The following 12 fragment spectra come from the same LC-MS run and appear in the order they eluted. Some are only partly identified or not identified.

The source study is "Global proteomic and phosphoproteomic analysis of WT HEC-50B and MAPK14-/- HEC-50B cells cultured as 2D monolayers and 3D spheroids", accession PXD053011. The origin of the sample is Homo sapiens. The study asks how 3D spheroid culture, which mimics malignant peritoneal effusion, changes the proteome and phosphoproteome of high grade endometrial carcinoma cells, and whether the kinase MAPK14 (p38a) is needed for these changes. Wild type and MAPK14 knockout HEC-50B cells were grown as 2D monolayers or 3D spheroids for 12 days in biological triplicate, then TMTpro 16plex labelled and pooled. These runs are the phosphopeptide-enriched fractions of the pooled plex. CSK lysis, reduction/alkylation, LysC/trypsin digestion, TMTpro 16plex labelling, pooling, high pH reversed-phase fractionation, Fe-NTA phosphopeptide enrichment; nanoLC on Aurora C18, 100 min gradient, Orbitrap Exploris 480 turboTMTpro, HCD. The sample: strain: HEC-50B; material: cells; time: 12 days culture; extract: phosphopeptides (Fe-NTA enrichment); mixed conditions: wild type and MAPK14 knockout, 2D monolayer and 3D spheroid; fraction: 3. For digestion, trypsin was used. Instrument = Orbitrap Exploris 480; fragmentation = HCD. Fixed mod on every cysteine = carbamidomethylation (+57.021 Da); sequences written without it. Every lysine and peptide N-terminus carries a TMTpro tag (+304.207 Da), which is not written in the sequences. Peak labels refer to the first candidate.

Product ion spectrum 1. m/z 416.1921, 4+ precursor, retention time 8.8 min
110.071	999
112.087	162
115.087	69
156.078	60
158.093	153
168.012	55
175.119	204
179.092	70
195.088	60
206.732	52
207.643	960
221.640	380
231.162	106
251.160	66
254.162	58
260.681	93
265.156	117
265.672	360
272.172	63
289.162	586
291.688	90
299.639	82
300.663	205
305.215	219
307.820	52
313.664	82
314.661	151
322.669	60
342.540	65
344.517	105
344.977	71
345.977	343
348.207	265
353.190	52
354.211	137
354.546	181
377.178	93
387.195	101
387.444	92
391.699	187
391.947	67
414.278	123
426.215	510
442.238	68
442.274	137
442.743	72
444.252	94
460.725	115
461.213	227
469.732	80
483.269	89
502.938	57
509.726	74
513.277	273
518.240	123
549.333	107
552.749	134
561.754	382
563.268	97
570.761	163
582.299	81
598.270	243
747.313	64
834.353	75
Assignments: 110.071 = H immonium, 112.087 = R-NH3 immonium, 158.093 = y1-NH3, 175.119 = y1, 195.088 = int(HG), 221.640 = b1++, 254.162 = int(PR), 265.156 = b2++, 289.162 = y3, 299.639 = y6++, 305.215 = whole tag, 313.664 = b3-H2O++, 322.669 = b3++, 391.699 = prec-H3PO4++++, 391.947 = prec-H3PO4++++ iso1, 414.278 = a1, 426.215 = y8++, 442.274 = b1, 460.725 = y9-H3PO4++, 461.213 = y5, 518.240 = y10-H3PO4++, 561.754 = y11-H3PO4++, 563.268 = int(PRHGD), 598.270 = y6
Leading candidate: HSDS[+79.9663]PRHGDGGR
Assignment confidence: secure, 98%
Matched intensity: 50%
Protein match: ATP-dependent RNA helicase DDX42 (DDX42, Q86XP3)
Protein's organism: Homo sapiens
Neutral mass: 1660.739 Da

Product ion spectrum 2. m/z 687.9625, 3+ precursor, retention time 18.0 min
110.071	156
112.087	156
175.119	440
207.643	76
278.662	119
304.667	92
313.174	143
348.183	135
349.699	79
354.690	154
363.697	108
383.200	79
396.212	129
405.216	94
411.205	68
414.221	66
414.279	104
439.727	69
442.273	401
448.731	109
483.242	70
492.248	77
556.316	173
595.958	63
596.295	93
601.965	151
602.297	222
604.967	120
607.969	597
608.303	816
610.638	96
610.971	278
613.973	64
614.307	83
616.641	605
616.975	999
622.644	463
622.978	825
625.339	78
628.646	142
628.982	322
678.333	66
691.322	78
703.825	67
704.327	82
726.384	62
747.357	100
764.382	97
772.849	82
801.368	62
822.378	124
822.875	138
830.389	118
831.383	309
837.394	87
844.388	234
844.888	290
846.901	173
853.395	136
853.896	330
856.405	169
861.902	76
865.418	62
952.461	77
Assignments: 110.071 = H immonium, 112.087 = R-NH3 immonium, 175.119 = y1, 278.662 = b2++, 304.667 = y5++, 313.174 = b3-H3PO4++, 348.183 = y6++, 363.697 = b4-H3PO4++, 414.221 = b5-H3PO4++, 414.279 = a1, 442.273 = b1, 556.316 = b2, 625.339 = b3-H3PO4, 678.333 = y6-NH3, 726.384 = b4-H3PO4, 764.382 = y7-H3PO4, 952.461 = y9-H3PO4
Leading candidate: HNS[+79.9663]TTSSTS[+79.9663]SGGYRR
Assignment confidence: favoured, 65%
Lower-ranked matches: HNST[+79.9663]TSSTS[+79.9663]SGGYRR (outside chance, 5%); HNS[+79.9663]TTSST[+79.9663]SSGGYRR (outside chance, 5%); HNS[+79.9663]TTSS[+79.9663]TSSGGYRR (outside chance, 5%)
Positional isomers that this scan does not fully resolve.
Protein match: Abl interactor 1 (ABI1, Q8IZP0)
Protein's organism: Homo sapiens
Neutral mass: 2060.866 Da

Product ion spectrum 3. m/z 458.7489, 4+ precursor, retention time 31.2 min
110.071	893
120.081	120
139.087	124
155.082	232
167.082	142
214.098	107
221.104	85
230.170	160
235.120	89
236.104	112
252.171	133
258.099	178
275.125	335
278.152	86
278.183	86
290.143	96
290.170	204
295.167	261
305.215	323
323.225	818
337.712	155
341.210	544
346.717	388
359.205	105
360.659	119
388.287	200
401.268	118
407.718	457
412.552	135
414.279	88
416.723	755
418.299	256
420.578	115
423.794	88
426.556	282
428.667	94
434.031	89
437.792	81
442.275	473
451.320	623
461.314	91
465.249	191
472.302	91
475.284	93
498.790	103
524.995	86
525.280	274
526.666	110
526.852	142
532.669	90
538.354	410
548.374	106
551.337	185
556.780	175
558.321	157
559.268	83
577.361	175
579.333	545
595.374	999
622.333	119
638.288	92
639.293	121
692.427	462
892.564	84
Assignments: 110.071 = H immonium, 155.082 = int(PG), 235.120 = int(HP), 290.170 = b2++, 305.215 = whole tag, 337.712 = y4-H2O++, 346.717 = y4++, 414.279 = a1, 416.723 = b5-H3PO4++, 442.275 = b1, 451.320 = y1, 465.249 = b6-H3PO4++, 538.354 = y2, 551.337 = a2, 577.361 = y3-H2O, 579.333 = b2, 595.374 = y3, 692.427 = y4
Leading candidate: HHPSS[+79.9663]PLPGSK
Assignment confidence: favoured, 80%
Lower-ranked matches: HHPS[+79.9663]SPLPGSK (outside chance, 15%)
Positional isomers that this scan does not fully resolve.
Protein match: KAT8 regulatory NSL complex subunit 3 (KANSL3, Q9P2N6)
Protein's organism: Homo sapiens
Neutral mass: 1830.966 Da

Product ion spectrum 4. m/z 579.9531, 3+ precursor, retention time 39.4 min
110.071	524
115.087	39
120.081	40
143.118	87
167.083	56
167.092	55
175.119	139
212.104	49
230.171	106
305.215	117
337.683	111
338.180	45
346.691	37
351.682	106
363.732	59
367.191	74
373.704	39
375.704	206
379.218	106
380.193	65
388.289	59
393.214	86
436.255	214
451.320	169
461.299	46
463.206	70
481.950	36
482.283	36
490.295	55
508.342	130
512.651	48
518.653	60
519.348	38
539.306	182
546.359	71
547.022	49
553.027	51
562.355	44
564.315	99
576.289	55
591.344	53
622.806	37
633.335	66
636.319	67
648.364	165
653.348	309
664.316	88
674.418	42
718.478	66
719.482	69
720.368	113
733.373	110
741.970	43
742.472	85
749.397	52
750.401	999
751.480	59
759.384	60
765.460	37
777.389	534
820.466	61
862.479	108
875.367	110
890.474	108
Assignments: 110.071 = H immonium, 175.119 = y1, 212.104 = int(PN), 305.215 = whole tag, 367.191 = y7-NH3++, 375.704 = y7++, 436.255 = b1, 463.206 = int(PNGGH), 482.283 = y4, 539.306 = y5, 564.315 = b2, 576.289 = int(PNGGHI), 633.335 = b3-H3PO4, 636.319 = y6-NH3, 653.348 = y6, 720.368 = b4-H3PO4, 733.373 = y7-NH3, 750.401 = y7, 777.389 = b5-H3PO4, 875.367 = b5, 890.474 = b6-H3PO4
Leading candidate: MQS[+79.9663]SGIPNGGHIR
Assignment confidence: favoured, 65%
Lower-ranked matches: MQSS[+79.9663]GIPNGGHIR (outside chance, 35%)
Positional isomers that this scan does not fully resolve.
Protein match: E3 ubiquitin-protein ligase UBR4 (UBR4, Q5T4S7)
Protein's organism: Homo sapiens
Neutral mass: 1736.837 Da

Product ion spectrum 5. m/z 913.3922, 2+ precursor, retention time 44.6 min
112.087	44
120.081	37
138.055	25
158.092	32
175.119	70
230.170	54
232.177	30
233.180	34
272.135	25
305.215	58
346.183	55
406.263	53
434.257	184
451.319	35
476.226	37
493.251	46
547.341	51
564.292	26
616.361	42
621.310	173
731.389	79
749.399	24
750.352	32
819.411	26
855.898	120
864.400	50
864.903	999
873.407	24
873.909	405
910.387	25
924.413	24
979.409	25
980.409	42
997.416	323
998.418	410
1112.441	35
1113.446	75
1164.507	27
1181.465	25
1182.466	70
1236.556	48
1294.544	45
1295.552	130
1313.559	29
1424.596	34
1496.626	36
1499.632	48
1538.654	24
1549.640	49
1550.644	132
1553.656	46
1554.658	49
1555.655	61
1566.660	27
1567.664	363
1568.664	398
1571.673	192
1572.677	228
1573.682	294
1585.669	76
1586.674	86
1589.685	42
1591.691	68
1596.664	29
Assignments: 112.087 = R-NH3 immonium, 120.081 = F immonium, 158.092 = y1-NH3, 175.119 = y1, 272.135 = y3-NH3, 305.215 = whole tag, 346.183 = y4, 406.263 = a1, 434.257 = b1, 476.226 = y5-NH3, 493.251 = y5, 547.341 = b2, 564.292 = y6, 616.361 = b3-H3PO4, 621.310 = y7, 731.389 = b4-H3PO4, 750.352 = y8, 864.400 = prec-H3PO4++, 910.387 = y9, 979.409 = y10-H2O, 997.416 = y10, 1112.441 = y11, 1164.507 = b8-H3PO4, 1181.465 = y12-H3PO4, 1294.544 = y13-H3PO4
Leading candidate: ELS[+79.9663]DSCEGAFGGGR
Assignment confidence: secure, 99%
Matched intensity: 25%
Protein match: Serine/threonine-protein kinase WNK2 (WNK2, Q9Y3S1)
Protein's organism: Homo sapiens
Neutral mass: 1824.770 Da

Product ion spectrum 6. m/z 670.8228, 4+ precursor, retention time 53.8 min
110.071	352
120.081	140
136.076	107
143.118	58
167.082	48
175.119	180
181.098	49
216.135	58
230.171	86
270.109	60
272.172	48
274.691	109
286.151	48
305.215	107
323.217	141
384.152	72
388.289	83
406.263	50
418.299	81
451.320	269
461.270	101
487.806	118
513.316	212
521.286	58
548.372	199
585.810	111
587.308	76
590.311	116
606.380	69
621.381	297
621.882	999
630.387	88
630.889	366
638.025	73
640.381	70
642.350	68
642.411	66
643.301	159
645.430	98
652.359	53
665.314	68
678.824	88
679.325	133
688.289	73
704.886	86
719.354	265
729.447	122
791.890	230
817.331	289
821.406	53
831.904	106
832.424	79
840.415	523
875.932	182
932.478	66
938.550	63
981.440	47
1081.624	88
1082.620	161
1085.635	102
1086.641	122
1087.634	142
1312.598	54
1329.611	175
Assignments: 110.071 = H immonium, 120.081 = F immonium, 175.119 = y1, 305.215 = whole tag, 461.270 = b2-H3PO4, 587.308 = y4, 590.311 = b3-H3PO4, 665.314 = y11++, 688.289 = b3, 719.354 = b4-H3PO4, 791.890 = y13++, 817.331 = b4, 821.406 = y6, 831.904 = y14-NH3++, 840.415 = y14++, 875.932 = y15++, 932.478 = y16++, 981.440 = y7, 1312.598 = y11-NH3, 1329.611 = y11
Leading candidate: SS[+79.9663]EELAPPRPPGPCSFQHFR
Assignment confidence: uncertain, 55%
Lower-ranked matches: S[+79.9663]SEELAPPRPPGPCSFQHFR (uncertain, 45%)
Positional isomers that this scan does not fully resolve.
Protein match: SH2B adapter protein 3 (SH2B3, Q9UQQ2)
Protein's organism: Homo sapiens
Neutral mass: 2679.262 Da

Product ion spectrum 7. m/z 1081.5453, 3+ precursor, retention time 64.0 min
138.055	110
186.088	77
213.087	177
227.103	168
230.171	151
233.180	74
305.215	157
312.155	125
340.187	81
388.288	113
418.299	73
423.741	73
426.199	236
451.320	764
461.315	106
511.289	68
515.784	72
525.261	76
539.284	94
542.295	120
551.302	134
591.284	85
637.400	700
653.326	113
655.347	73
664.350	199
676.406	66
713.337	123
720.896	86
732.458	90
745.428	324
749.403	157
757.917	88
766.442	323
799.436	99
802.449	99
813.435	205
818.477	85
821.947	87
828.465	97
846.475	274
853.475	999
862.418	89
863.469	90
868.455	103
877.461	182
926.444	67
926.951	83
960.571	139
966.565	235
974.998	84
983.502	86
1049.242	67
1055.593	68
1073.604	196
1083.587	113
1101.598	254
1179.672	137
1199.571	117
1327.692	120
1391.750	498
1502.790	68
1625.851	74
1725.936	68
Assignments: 186.088 = int(GQ), 213.087 = int(PD), 227.103 = int(PE), 305.215 = whole tag, 312.155 = int(PDV), 340.187 = int(PEL), 423.741 = b5-H3PO4++, 426.199 = int(PDVN), 451.320 = y1, 461.315 = b1, 515.784 = b7-H3PO4++, 539.284 = int(PDVNI), 551.302 = b8-H3PO4++, 591.284 = b8-H2O++, 637.400 = y2, 653.326 = int(PELGQQ), 664.350 = b10-H3PO4++, 676.406 = b3, 713.337 = b10++, 720.896 = b11-H3PO4++, 745.428 = b4-H2O, 766.442 = y3, 813.435 = b13-H3PO4++, 846.475 = b5-H3PO4, 853.475 = y4, 862.418 = b13++, 877.461 = b14-H3PO4++, 926.444 = b14++, 926.951 = b14++ iso1, 966.565 = y5, 983.502 = b16-H3PO4++, 1101.598 = b8-H3PO4, 1179.672 = y7, 1199.571 = b8, 1327.692 = b10-H3PO4, 1391.750 = y9, 1502.790 = y10-NH3, 1625.851 = b13-H3PO4
Leading candidate: RQSST[+79.9663]PSAPELGQQPDVNISEWK
Assignment confidence: uncertain, 60%
Lower-ranked matches: RQSS[+79.9663]TPSAPELGQQPDVNISEWK (outside chance, 35%)
Positional isomers that this scan does not fully resolve.
Protein match: Phosphorylase b kinase regulatory subunit beta (PHKB, Q93100)
Protein's organism: Homo sapiens
Neutral mass: 3241.614 Da

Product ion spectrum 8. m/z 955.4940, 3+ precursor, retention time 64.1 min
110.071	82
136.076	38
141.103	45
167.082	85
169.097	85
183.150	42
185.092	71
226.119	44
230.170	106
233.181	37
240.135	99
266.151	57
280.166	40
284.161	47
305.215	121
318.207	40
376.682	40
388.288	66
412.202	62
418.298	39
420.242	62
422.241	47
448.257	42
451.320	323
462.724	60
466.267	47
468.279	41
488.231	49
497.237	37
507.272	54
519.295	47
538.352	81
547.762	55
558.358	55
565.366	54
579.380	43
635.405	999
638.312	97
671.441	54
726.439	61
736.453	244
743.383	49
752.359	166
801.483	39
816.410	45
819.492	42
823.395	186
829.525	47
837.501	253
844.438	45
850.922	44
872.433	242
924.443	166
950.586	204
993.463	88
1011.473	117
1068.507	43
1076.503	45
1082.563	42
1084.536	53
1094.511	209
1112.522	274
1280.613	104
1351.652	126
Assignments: 141.103 = int(PA-CO), 167.082 = int(PS-H2O), 169.097 = int(PA), 185.092 = int(PS), 240.135 = int(PAA), 266.151 = int(PSV-H2O), 284.161 = int(PSV), 305.215 = whole tag, 318.207 = y3++, 420.242 = b1, 451.320 = y1, 507.272 = b2, 538.352 = y2, 635.405 = y3, 638.312 = b3, 736.453 = y4, 752.359 = b4, 819.492 = y5-H2O, 823.395 = b5, 837.501 = y5, 924.443 = b6, 950.586 = y6, 993.463 = b7-H2O, 1011.473 = b7, 1094.511 = b8-H2O, 1112.522 = b8, 1280.613 = b10, 1351.652 = b11
Leading candidate: DSMNATSTPAALS[+79.9663]PSVLTTPSK
Assignment confidence: probable, 85%
Lower-ranked matches: DSMNATSTPAALSPS[+79.9663]VLTTPSK (outside chance, 10%)
Positional isomers that this scan does not fully resolve.
Matched intensity: 69%
Protein match: Protein HIRA (HIRA, P54198)
Protein's organism: Homo sapiens
Neutral mass: 2863.460 Da

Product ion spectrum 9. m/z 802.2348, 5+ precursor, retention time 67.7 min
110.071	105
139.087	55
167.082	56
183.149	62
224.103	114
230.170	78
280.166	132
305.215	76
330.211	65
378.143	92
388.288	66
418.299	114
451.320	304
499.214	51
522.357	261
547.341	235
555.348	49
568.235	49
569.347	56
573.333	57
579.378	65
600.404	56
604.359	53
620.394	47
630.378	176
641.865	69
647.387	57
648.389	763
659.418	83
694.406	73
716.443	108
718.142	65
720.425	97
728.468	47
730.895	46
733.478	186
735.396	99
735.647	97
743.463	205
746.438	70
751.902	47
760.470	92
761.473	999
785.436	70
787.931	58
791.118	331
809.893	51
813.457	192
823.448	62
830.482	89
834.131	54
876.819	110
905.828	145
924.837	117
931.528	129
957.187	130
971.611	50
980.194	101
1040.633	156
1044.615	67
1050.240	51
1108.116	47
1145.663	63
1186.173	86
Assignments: 110.071 = H immonium, 305.215 = whole tag, 330.211 = y3++, 378.143 = int(PLS[+79.9663]), 418.299 = b1, 451.320 = y1, 499.214 = int(PGSGAE), 522.357 = y2, 547.341 = b2, 573.333 = y8++, 620.394 = a3, 630.378 = b3-H2O, 641.865 = y9++, 648.389 = b3, 659.418 = y3, 716.443 = y4, 720.425 = y14+++, 733.478 = a4, 743.463 = b4-H2O, 746.438 = int(PDTK), 761.473 = b4, 791.118 = y16+++, 813.457 = y12++, 830.482 = y5, 834.131 = y17+++, 876.819 = y19+++, 905.828 = y20+++, 924.837 = y21+++, 931.528 = y6, 957.187 = y22+++, 971.611 = b6, 1040.633 = b7-H3PO4, 1044.615 = y7, 1145.663 = y8, 1186.173 = y16++
Leading candidate: LETLPLS[+79.9663]PGSGAEPDTKPVFHTLTNGHAK
Assignment confidence: probable, 95%
Matched intensity: 75%
Protein match: Hepatocyte nuclear factor 1-beta (HNF1B, P35680)
Protein's organism: Homo sapiens
Neutral mass: 4006.138 Da

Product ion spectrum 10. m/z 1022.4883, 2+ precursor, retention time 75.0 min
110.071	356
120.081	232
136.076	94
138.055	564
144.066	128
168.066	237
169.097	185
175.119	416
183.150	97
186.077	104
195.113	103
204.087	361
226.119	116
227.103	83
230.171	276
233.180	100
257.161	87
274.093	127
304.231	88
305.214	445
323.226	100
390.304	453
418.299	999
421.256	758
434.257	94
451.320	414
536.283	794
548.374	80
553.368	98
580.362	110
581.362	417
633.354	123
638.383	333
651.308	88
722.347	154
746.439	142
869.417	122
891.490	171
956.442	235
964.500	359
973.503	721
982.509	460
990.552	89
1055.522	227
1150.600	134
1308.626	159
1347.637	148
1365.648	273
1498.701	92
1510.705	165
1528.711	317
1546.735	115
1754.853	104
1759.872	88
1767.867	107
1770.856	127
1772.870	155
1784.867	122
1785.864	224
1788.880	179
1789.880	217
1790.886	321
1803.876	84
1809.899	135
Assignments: 120.081 = F immonium, 136.076 = Y immonium, 175.119 = y1, 257.161 = y2-NH3, 305.214 = whole tag, 390.304 = a1, 418.299 = b1, 421.256 = y3, 536.283 = y4, 553.368 = a2, 581.362 = b2, 638.383 = b3, 651.308 = y5, 722.347 = y6, 869.417 = y7, 891.490 = b6-H3PO4, 956.442 = y8, 973.503 = prec-H3PO4++, 990.552 = b7-H3PO4, 1055.522 = y9, 1308.626 = y12-H3PO4, 1365.648 = y13-H3PO4, 1528.711 = y14-H3PO4
Leading candidate: LYGPSS[+79.9663]VSFADDFVR
Assignment confidence: favoured, 65%
Lower-ranked matches: LYGPS[+79.9663]SVSFADDFVR (outside chance, 35%)
Positional isomers that this scan does not fully resolve.
Protein match: Serpin H1 (SERPINH1, P50454)
Protein's organism: Homo sapiens
Neutral mass: 2042.962 Da

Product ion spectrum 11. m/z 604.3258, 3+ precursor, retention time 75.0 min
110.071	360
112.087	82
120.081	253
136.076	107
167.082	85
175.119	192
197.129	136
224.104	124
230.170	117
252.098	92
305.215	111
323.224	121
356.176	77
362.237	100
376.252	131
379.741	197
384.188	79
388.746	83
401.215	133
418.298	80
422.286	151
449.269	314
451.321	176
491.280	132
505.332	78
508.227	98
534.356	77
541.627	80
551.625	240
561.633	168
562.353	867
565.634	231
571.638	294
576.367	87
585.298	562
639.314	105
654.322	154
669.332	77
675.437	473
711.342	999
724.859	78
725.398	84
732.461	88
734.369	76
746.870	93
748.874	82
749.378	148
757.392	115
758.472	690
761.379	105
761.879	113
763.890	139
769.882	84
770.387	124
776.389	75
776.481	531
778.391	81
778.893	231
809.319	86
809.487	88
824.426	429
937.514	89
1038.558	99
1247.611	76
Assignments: 112.087 = R-NH3 immonium, 175.119 = y1, 305.215 = whole tag, 356.176 = y7-H3PO4++, 362.237 = b1, 384.188 = y3-NH3, 401.215 = y3, 449.269 = b2, 534.356 = a3, 562.353 = b3, 585.298 = y5, 654.322 = y6-H3PO4, 675.437 = b4, 711.342 = y7-H3PO4, 758.472 = b5-H2O, 776.481 = b5, 809.319 = y7, 824.426 = y8-H3PO4, 937.514 = y9-H3PO4, 1038.558 = y10-H3PO4
Leading candidate: GSLLTILGS[+79.9663]PSPER
Assignment confidence: secure, 98%
Matched intensity: 52%
Protein match: Coiled-coil domain-containing protein 102A (CCDC102A, Q96A19)
Protein's organism: Homo sapiens
Neutral mass: 1809.956 Da

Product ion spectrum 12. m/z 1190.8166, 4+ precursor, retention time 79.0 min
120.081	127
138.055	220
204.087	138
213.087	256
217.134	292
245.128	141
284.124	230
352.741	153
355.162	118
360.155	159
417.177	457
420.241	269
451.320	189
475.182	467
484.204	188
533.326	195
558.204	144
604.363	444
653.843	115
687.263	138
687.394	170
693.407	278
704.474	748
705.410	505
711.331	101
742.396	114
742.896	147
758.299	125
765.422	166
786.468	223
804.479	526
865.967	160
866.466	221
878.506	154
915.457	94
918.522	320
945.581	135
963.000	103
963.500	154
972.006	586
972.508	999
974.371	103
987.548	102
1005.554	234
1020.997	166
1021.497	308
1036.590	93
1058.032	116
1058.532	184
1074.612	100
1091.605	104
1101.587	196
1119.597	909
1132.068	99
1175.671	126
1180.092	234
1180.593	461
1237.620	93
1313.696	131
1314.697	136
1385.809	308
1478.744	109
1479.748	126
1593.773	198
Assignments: 120.081 = F immonium, 213.087 = int(DP), 217.134 = int(PF-CO), 245.128 = int(PF), 284.124 = int(PDA), 352.741 = y3++, 355.162 = int(PDAA), 360.155 = int(PFD), 417.177 = int(PFGD), 420.241 = b1, 451.320 = y1, 475.182 = int(PFDD), 484.204 = int(PDAAE), 533.326 = b2, 558.204 = int(PDSEE), 604.363 = b3, 687.263 = int(PFDDPD), 687.394 = b4-H2O, 693.407 = y10-H3PO4++, 704.474 = y3, 705.410 = b4, 742.396 = y10++, 742.896 = y10++ iso1, 786.468 = b5-H2O, 804.479 = b5, 865.967 = y13-H3PO4++, 866.466 = y13-H3PO4++ iso1, 918.522 = b6, 945.581 = y6-H3PO4, 972.006 = y15-H3PO4++, 972.508 = y15-H3PO4++ iso1, 987.548 = b7-H2O, 1005.554 = b7, 1020.997 = y15++, 1021.497 = y15++ iso1, 1058.032 = y17-H3PO4++, 1058.532 = y17-H3PO4++ iso1, 1091.605 = a8, 1101.587 = b8-H2O, 1119.597 = b8, 1175.671 = y8-H3PO4, 1180.092 = y19-H3PO4++, 1180.593 = y19-H3PO4++ iso1, 1385.809 = y10-H3PO4, 1478.744 = b11, 1479.748 = b11 iso1, 1593.773 = b12
Leading candidate: DLATVNSNPFDDPDAAELNPFGDPDSEEPITETAS[+79.9663]PRK
Assignment confidence: probable, 95%
Matched intensity: 86%
Protein match: EH domain-binding protein 1 (EHBP1, Q8NDI1)
Protein's organism: Homo sapiens
Neutral mass: 4759.237 Da